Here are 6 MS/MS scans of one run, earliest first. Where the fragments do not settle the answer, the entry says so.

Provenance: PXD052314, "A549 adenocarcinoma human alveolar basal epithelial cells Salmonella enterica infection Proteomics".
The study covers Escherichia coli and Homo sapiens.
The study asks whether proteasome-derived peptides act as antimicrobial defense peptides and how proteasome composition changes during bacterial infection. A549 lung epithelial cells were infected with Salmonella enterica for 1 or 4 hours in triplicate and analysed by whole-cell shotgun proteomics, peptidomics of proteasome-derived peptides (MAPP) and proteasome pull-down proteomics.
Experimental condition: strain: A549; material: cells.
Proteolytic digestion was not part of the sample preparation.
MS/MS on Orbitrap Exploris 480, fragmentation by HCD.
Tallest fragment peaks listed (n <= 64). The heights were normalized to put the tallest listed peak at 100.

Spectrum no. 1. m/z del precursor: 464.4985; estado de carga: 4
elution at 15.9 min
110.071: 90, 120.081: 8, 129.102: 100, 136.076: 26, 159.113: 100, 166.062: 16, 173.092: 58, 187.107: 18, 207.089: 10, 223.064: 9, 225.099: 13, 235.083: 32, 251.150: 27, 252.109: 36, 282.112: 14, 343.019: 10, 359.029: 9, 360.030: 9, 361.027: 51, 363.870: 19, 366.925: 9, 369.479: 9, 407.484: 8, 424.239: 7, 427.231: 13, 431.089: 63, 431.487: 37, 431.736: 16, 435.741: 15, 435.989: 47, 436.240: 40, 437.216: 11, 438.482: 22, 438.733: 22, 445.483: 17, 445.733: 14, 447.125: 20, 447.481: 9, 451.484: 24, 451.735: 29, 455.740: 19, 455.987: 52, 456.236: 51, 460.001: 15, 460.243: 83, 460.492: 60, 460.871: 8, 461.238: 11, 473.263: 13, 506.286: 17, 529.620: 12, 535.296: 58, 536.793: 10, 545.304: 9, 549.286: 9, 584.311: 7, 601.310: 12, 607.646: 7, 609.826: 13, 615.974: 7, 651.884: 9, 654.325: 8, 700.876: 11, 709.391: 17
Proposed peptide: not identified
Neutral mass: 1853.965 Da

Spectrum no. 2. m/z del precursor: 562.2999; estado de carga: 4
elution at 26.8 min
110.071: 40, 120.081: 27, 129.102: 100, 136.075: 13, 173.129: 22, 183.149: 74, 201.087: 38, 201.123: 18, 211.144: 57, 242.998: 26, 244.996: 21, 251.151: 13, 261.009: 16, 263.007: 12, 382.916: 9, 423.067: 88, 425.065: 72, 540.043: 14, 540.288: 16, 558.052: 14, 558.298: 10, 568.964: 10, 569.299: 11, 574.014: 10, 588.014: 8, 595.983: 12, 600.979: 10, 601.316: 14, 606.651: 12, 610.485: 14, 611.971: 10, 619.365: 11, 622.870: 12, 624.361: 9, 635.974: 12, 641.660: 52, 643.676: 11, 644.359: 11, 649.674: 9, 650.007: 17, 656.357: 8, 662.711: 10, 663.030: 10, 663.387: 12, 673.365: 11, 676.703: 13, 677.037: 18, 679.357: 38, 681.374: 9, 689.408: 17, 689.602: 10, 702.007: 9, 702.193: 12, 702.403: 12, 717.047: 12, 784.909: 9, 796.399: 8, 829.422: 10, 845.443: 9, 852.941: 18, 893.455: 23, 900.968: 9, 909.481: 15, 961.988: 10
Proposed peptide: PLIHQEGNRLYREGHVKEA
Certainty: highly likely, 90%
Modified residues: none
Molecular formula: C98H156N32O29
From protein: AH receptor-interacting protein (AIP, O00170)
Neutral mass: 2245.170 Da
Peak annotations:
110.071: 40 (imm(H)), 120.081: 27 (unknown), 129.102: 100 (unknown), 136.075: 13 (imm(Y)), 173.129: 22 (unknown), 183.149: 74 (a2), 201.087: 38 (y2-H2O), 201.123: 18 (unknown), 211.144: 57 (b2), 242.998: 26 (unknown), 244.996: 21 (unknown), 251.151: 13 (unknown), 261.009: 16 (unknown), 263.007: 12 (unknown), 382.916: 9 (unknown), 423.067: 88 (unknown), 425.065: 72 (unknown), 540.043: 14 (unknown), 540.288: 16 (unknown), 558.052: 14 (precursor-NH3^4+), 558.298: 10 (precursor-NH3^4+ iso1), 568.964: 10 (unknown), 569.299: 11 (unknown), 574.014: 10 (unknown), 588.014: 8 (unknown), 595.983: 12 (unknown), 600.979: 10 (b15^3+), 601.316: 14 (y10^2+), 606.651: 12 (unknown), 610.485: 14 (unknown), 611.971: 10 (unknown), 619.365: 11 (unknown), 622.870: 12 (unknown), 624.361: 9 (unknown), 635.974: 12 (unknown), 641.660: 52 (y16^3+), 643.676: 11 (unknown), 644.359: 11 (unknown), 649.674: 9 (unknown), 650.007: 17 (unknown), 656.357: 8 (unknown), 662.711: 10 (unknown), 663.030: 10 (unknown), 663.387: 12 (unknown), 673.365: 11 (unknown), 676.703: 13 (b17^3+), 677.037: 18 (b17^3+ iso1), 679.357: 38 (y17^3+), 681.374: 9 (unknown), 689.408: 17 (unknown), 689.602: 10 (unknown), 702.007: 9 (unknown), 702.193: 12 (unknown), 702.403: 12 (unknown), 717.047: 12 (y18^3+), 784.909: 9 (unknown), 796.399: 8 (unknown), 829.422: 10 (y14^2+), 845.443: 9 (unknown), 852.941: 18 (unknown), 893.455: 23 (y15^2+), 900.968: 9 (b15^2+), 909.481: 15 (unknown), 961.988: 10 (y16^2+)

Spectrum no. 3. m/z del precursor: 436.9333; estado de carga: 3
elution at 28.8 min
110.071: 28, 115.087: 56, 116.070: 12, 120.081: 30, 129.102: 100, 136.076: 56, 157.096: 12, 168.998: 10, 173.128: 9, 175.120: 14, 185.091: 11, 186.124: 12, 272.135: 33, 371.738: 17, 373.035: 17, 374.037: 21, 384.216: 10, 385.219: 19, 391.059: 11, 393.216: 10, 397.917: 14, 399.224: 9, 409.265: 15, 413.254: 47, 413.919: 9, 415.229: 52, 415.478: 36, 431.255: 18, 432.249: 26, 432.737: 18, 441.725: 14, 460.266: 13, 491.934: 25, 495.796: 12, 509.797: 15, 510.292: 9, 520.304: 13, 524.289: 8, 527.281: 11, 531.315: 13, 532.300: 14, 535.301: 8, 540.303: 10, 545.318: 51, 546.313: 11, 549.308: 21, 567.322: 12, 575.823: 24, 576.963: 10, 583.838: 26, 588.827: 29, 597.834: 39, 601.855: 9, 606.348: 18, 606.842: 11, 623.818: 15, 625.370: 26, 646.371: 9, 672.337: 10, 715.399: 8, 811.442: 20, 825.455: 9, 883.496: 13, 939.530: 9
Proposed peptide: unassigned
Neutral mass: 1307.778 Da

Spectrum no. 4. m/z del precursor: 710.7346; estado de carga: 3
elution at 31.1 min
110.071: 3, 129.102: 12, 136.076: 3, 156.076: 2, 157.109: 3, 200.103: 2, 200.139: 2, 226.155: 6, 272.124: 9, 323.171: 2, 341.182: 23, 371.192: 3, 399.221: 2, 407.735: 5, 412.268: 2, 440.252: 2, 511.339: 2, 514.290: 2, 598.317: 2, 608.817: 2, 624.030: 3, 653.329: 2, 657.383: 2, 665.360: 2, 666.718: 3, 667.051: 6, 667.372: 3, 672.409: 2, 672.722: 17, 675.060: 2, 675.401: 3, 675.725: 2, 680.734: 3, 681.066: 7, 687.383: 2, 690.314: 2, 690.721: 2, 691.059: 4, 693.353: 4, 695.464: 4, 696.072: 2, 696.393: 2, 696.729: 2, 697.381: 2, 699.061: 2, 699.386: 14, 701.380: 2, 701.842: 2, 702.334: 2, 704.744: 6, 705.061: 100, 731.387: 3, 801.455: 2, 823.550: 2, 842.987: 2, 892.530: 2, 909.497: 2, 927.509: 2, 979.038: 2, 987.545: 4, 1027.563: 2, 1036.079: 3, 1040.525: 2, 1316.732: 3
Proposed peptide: RGVVVLAKSYNEQRIRQN
Certainty: highly likely, 90%
Modified residues: none
Molecular formula: C91H156N32O27
Neutral mass: 2129.182 Da
Peak annotations:
110.071: 3 (unknown), 129.102: 12 (unknown), 136.076: 3 (imm(Y)), 156.076: 2 (unknown), 157.109: 3 (unknown), 200.103: 2 (unknown), 200.139: 2 (int. AK), 226.155: 6 (unknown), 272.124: 9 (unknown), 323.171: 2 (unknown), 341.182: 23 (unknown), 371.192: 3 (unknown), 399.221: 2 (y6-NH3^2+), 407.735: 5 (y6^2+), 412.268: 2 (b4), 440.252: 2 (unknown), 511.339: 2 (b5), 514.290: 2 (unknown), 598.317: 2 (unknown), 608.817: 2 (unknown), 624.030: 3 (unknown), 653.329: 2 (unknown), 657.383: 2 (unknown), 665.360: 2 (unknown), 666.718: 3 (unknown), 667.051: 6 (unknown), 667.372: 3 (unknown), 672.409: 2 (unknown), 672.722: 17 (unknown), 675.060: 2 (unknown), 675.401: 3 (unknown), 675.725: 2 (unknown), 680.734: 3 (unknown), 681.066: 7 (unknown), 687.383: 2 (unknown), 690.314: 2 (unknown), 690.721: 2 (unknown), 691.059: 4 (unknown), 693.353: 4 (unknown), 695.464: 4 (b7), 696.072: 2 (unknown), 696.393: 2 (unknown), 696.729: 2 (unknown), 697.381: 2 (unknown), 699.061: 2 (unknown), 699.386: 14 (unknown), 701.380: 2 (unknown), 701.842: 2 (unknown), 702.334: 2 (unknown), 704.744: 6 (unknown), 705.061: 100 (precursor-NH3^3+), 731.387: 3 (unknown), 801.455: 2 (unknown), 823.550: 2 (b8), 842.987: 2 (unknown), 892.530: 2 (unknown), 909.497: 2 (y15^2+), 927.509: 2 (unknown), 979.038: 2 (y17-NH3^2+), 987.545: 4 (y17^2+), 1027.563: 2 (unknown), 1036.079: 3 (unknown), 1040.525: 2 (y8-NH3), 1316.732: 3 (b12)

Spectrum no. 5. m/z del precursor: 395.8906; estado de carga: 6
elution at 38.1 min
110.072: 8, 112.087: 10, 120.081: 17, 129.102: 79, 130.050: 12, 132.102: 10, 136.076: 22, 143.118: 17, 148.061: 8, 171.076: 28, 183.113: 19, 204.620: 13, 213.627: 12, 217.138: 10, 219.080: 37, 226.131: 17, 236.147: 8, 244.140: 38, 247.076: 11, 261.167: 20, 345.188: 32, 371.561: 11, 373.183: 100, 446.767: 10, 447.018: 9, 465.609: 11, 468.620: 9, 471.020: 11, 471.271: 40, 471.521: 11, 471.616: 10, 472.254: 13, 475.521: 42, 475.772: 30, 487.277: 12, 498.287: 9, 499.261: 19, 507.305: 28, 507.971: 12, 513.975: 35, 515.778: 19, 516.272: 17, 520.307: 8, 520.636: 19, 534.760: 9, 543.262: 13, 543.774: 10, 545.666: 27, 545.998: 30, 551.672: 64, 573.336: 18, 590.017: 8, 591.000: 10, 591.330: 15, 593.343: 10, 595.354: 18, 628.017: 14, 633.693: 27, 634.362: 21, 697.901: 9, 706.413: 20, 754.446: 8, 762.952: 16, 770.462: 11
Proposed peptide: RSEVDMLKIRSEFKRKYGK
Certainty: highly likely, 90%
Modified residues: none
Molecular formula: C104H176N32O29S
Neutral mass: 2369.300 Da
Peak annotations:
110.072: 8 (unknown), 112.087: 10 (imm(R-NH3)), 120.081: 17 (imm(F)), 129.102: 79 (y1-H2O), 130.050: 12 (unknown), 132.102: 10 (unknown), 136.076: 22 (imm(Y)), 143.118: 17 (unknown), 148.061: 8 (unknown), 171.076: 28 (unknown), 183.113: 19 (unknown), 204.620: 13 (unknown), 213.627: 12 (unknown), 217.138: 10 (unknown), 219.080: 37 (unknown), 226.131: 17 (b2-H2O), 236.147: 8 (unknown), 244.140: 38 (b2), 247.076: 11 (unknown), 261.167: 20 (unknown), 345.188: 32 (a3), 371.561: 11 (unknown), 373.183: 100 (b3), 446.767: 10 (unknown), 447.018: 9 (unknown), 465.609: 11 (unknown), 468.620: 9 (unknown), 471.020: 11 (unknown), 471.271: 40 (unknown), 471.521: 11 (unknown), 471.616: 10 (unknown), 472.254: 13 (b4), 475.521: 42 (unknown), 475.772: 30 (unknown), 487.277: 12 (unknown), 498.287: 9 (unknown), 499.261: 19 (unknown), 507.305: 28 (unknown), 507.971: 12 (unknown), 513.975: 35 (y12^3+), 515.778: 19 (unknown), 516.272: 17 (unknown), 520.307: 8 (unknown), 520.636: 19 (unknown), 534.760: 9 (unknown), 543.262: 13 (unknown), 543.774: 10 (unknown), 545.666: 27 (unknown), 545.998: 30 (unknown), 551.672: 64 (y13^3+), 573.336: 18 (unknown), 590.017: 8 (unknown), 591.000: 10 (unknown), 591.330: 15 (unknown), 593.343: 10 (unknown), 595.354: 18 (y14^3+), 628.017: 14 (unknown), 633.693: 27 (y15^3+), 634.362: 21 (y5-NH3), 697.901: 9 (y11-NH3^2+), 706.413: 20 (y11^2+), 754.446: 8 (unknown), 762.952: 16 (unknown), 770.462: 11 (y12^2+)

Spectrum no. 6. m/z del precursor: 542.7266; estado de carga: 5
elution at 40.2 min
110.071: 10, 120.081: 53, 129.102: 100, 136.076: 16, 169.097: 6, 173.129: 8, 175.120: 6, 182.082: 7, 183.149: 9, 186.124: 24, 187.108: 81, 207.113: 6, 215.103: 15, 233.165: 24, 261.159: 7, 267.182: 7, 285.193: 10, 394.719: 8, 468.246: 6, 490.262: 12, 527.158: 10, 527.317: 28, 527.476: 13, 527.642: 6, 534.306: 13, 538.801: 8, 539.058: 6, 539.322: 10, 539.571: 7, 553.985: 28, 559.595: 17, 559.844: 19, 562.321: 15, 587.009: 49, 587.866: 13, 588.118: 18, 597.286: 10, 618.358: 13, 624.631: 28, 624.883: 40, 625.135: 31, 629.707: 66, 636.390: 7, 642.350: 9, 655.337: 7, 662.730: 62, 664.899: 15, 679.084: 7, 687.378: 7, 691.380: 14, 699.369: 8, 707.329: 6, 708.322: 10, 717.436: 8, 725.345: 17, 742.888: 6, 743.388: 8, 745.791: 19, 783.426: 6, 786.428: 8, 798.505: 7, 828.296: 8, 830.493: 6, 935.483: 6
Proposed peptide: DVFISIKPKPKQPSKSVIVKSVER
Certainty: highly likely, 90%
Modified residues: none
Molecular formula: C124H213N33O34
From protein: Protein bicaudal C homolog 1 (BICC1, Q9H694)
Neutral mass: 2708.597 Da
Peak annotations:
110.071: 10 (unknown), 120.081: 53 (imm(F)), 129.102: 100 (unknown), 136.076: 16 (unknown), 169.097: 6 (unknown), 173.129: 8 (unknown), 175.120: 6 (y1), 182.082: 7 (unknown), 183.149: 9 (unknown), 186.124: 24 (unknown), 187.108: 81 (a2), 207.113: 6 (unknown), 215.103: 15 (b2), 233.165: 24 (unknown), 261.159: 7 (unknown), 267.182: 7 (unknown), 285.193: 10 (unknown), 394.719: 8 (unknown), 468.246: 6 (unknown), 490.262: 12 (y4), 527.158: 10 (unknown), 527.317: 28 (unknown), 527.476: 13 (unknown), 527.642: 6 (unknown), 534.306: 13 (unknown), 538.801: 8 (unknown), 539.058: 6 (unknown), 539.322: 10 (precursor-NH3^5+), 539.571: 7 (unknown), 553.985: 28 (unknown), 559.595: 17 (unknown), 559.844: 19 (unknown), 562.321: 15 (unknown), 587.009: 49 (unknown), 587.866: 13 (unknown), 588.118: 18 (unknown), 597.286: 10 (unknown), 618.358: 13 (y5), 624.631: 28 (unknown), 624.883: 40 (unknown), 625.135: 31 (unknown), 629.707: 66 (unknown), 636.390: 7 (y17^3+), 642.350: 9 (unknown), 655.337: 7 (unknown), 662.730: 62 (unknown), 664.899: 15 (y12^2+), 679.084: 7 (y18^3+), 687.378: 7 (unknown), 691.380: 14 (unknown), 699.369: 8 (unknown), 707.329: 6 (unknown), 708.322: 10 (unknown), 717.436: 8 (unknown), 725.345: 17 (unknown), 742.888: 6 (unknown), 743.388: 8 (unknown), 745.791: 19 (y20^3+), 783.426: 6 (unknown), 786.428: 8 (unknown), 798.505: 7 (unknown), 828.296: 8 (unknown), 830.493: 6 (unknown), 935.483: 6 (unknown)
Further peaks fit a co-eluting peptide: FSNKITPIQSKEAY (3+), giving 182.08 = y1; 597.29 = y5; 691.38 = b6; 725.35 = y6; 935.48 = y8